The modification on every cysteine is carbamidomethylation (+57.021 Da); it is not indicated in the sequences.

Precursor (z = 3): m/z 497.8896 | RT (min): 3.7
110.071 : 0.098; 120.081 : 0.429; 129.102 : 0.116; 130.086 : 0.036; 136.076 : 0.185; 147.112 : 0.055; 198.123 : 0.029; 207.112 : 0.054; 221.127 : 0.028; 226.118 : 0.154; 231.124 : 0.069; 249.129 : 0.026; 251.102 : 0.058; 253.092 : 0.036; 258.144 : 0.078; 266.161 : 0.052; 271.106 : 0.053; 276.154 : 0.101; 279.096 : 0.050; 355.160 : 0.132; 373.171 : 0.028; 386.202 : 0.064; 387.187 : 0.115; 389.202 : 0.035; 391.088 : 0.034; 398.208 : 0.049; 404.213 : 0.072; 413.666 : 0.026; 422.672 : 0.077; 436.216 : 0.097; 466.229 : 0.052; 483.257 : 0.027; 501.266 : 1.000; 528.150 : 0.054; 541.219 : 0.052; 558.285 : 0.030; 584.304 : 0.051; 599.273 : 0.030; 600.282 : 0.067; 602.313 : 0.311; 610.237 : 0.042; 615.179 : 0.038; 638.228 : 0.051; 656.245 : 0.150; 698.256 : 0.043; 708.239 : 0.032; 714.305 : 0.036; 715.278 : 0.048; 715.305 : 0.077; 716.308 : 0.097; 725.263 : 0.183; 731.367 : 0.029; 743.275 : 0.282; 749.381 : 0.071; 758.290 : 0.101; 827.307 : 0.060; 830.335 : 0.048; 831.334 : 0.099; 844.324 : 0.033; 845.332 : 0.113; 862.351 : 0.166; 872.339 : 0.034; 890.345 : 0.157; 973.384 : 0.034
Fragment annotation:
110.07 immonium H
120.08 immonium F
129.10 y1-H2O
130.09 y1-NH3
147.11 y1
198.12 internal PQ-CO
226.12 internal PQ
258.14 y2-H2O
266.16 b2
276.15 y2
355.16 internal PQE
386.20 y3-H2O
387.19 y3-NH3
391.09 internal CDD
404.21 y3
483.26 y4-H2O
501.27 y4
528.15 internal HCDD
541.22 b4
584.30 y5-H2O
602.31 y5
638.23 b5-H2O
656.25 b5
715.28 a6
725.26 b6-H2O
731.37 y6-H2O
743.28 b6
749.38 y6
862.35 a7
872.34 b7-H2O
890.35 b7
973.38 b8-H2O
Candidates, best first:
1. KHCDDSFTPQEK, probability 99%
Modified residues: only the fixed ones
Molecular formula: C62H94N18O23S
Bonds covered: 9 of 11
Order taken from the database: K1-H2, C3-D4

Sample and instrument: The protein sample was treated with trypsin for digestion. Measured on Orbitrap Fusion Lumos.